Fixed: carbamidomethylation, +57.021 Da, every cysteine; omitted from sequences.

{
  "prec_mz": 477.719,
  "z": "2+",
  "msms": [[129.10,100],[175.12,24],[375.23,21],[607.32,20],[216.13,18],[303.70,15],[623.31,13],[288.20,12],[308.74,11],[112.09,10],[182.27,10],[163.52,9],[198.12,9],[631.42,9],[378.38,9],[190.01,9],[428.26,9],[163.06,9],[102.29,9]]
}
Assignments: nothing assigned
Possible peptides: none found

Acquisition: Organism(s): Homo sapiens. The study examines the signalling pathways downstream of the mammalian 3' end processing factor CFIm. Human cell lines with siRNA knockdown or stable overexpression of CFIm25 (NUDT21) or CFIm68 (CPSF6) were profiled by multi-omics, including TMT-labelled proteome and phosphoproteome analysis. These runs are phosphopeptide-enriched TMT pools that each combine several conditions. Recorded for this sample: material: cultured cells (cell line). Note that the instrument was Q Exactive HF.